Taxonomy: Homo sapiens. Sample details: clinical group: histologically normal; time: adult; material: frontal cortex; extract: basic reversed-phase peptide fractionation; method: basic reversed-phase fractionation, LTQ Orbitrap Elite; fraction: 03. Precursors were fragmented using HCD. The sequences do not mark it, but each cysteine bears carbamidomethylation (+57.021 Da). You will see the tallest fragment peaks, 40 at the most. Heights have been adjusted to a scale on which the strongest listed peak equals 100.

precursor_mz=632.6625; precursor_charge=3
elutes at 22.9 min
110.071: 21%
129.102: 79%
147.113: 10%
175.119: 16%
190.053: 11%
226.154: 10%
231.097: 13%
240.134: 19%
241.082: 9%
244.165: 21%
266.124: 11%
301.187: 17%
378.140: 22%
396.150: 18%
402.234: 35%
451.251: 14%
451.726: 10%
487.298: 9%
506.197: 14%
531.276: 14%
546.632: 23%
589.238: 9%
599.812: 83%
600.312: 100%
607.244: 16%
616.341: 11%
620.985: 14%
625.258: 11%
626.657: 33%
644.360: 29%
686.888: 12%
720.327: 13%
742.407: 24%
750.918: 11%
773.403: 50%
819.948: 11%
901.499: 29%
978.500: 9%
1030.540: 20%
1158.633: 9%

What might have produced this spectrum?
1) Q[Deamidated]EHQTLKEKELETGPK (firm)

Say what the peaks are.
110.071 immonium H
129.102 y1-H2O
147.113 y1
226.154 y2-H2O
231.097 a2
241.082 b2-H2O
244.165 y2
266.124 int(HQ)
301.187 y3
378.140 b3-H2O
396.150 b3
402.234 y4
451.251 y8^2
506.197 b4-H2O
531.276 y5
546.632 y14^3
607.244 b5-H2O
625.258 b5
626.657 parent-H2O^3
644.360 y6
686.888 y12^2
720.327 b6-H2O
742.407 y13-NH3^2
750.918 y13^2
773.403 y7
901.499 y8
1030.540 y9
1158.633 y10